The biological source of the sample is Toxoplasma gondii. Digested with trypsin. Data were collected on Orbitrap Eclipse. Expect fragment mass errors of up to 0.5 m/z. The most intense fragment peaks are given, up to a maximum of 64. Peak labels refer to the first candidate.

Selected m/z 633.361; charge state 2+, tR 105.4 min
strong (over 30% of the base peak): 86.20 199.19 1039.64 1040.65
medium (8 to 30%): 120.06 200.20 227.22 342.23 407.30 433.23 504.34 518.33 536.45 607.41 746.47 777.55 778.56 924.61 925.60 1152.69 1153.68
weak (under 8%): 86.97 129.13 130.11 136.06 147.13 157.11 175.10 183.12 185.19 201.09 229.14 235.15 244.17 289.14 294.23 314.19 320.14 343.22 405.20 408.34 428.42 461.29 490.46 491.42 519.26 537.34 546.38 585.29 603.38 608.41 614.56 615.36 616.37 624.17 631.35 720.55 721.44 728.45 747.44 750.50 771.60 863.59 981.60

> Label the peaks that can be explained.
[(199.19, "a2+"), (1039.64, "y9+"), (1040.65, "y9+ M+1"), (777.55, "y7+"), (227.22, "b2+"), (924.61, "y8+"), (342.23, "b3+"), (778.56, "y7+ M+1"), (607.41, "y5+"), (1152.69, "y10+"), (407.30, "y3+"), (120.06, "F immonium"), (925.60, "y8+ M+1"), (536.45, "y4+"), (1153.68, "y10+ M+1"), (518.33, "y4-H2O+ or a5+"), (294.23, "y2+"), (720.55, "y6+"), (147.13, "y1+"), (129.13, "y1-H2O+"), (546.38, "b5+"), (608.41, "y5+ M+1"), (537.34, "y4+ M+1"), (721.44, "y6+ M+1"), (408.34, "y3+ M+1"), (461.29, "a4+"), (314.19, "a3+")]

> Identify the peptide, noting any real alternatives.
1. IIDFGLAELFK	99%

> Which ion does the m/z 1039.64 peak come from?
The annotation at m/z 1039.64 is y9+, which stands for the last 9 residues (DFGLAELFK), charge 1+.

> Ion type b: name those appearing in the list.
b2, b3 and b5.

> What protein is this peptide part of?
non-specific serine/threonine protein kinase (CDPK6, S8EQY1), residues 1181 to 1191.

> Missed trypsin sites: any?
No site was missed.